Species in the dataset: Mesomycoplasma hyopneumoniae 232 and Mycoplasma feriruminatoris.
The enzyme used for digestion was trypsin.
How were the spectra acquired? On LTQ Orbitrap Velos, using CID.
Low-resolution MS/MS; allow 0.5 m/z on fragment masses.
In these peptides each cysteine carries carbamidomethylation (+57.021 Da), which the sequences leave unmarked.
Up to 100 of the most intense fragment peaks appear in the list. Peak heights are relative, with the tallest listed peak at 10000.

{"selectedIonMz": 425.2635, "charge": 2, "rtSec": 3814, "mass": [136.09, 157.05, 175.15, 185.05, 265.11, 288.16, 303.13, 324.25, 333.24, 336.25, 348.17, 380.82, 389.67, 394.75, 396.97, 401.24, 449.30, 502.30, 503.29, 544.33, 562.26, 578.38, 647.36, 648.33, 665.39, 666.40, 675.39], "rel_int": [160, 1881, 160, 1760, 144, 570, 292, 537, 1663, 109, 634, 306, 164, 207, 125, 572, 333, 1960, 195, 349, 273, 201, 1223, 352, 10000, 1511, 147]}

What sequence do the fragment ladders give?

A neutral mass of 848.512 Da follows from the precursor at m/z 425.2635 with charge 2+.

Stepping through the y ions from the C-terminus, beginning from water plus a proton (19.018):
y1 175.15: +156.13 = R
y2 288.16: +113.01 = L/I
y3 401.24: +113.08 = L/I
y4 502.30: +101.06 = T
y5 665.39: +163.09 = Y
From the last y ion up to MH+: 184.13 = tentatively A + L/I, or P + S, order unknown

Start at 1.007 (a proton) and follow the b series from the N-terminus:
b2 185.05: +184.04 = tentatively A + L/I, or P + S, order unknown
b3 348.17: +163.12 = Y
b4 449.30: +101.13 = T
b5 562.26: +112.96 = L/I
b6 675.39: +113.13 = L/I
Subtract the last b ion from the whole peptide (MH+, less water): 156.12 = R

Together the steps give (184.04 Da)YTLLR, with each open stretch written as its mass. Leu and Ile weigh the same, so both are written L.

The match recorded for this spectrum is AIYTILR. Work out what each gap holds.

AI weighs 184.121, for the gap of 184.04.
Whole peptide: calculated 848.512 Da, measured 848.512.

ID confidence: 99%
Annotated peaks:
175.15 → y1
288.16 → y2
401.24 → y3
502.30 → y4
665.39 → y5
333.24 → y5(2+)
185.05 → b2
348.17 → b3
449.30 → b4
562.26 → b5
675.39 → b6
324.25 → y5-18(2+)
380.82 → y6-18(2+)
544.33 → b5-18
157.05 → y1-18 or a2
647.36 → y5-18 or a6
136.09 → imm. Y
503.29 → y4 iso1
666.40 → y5 iso1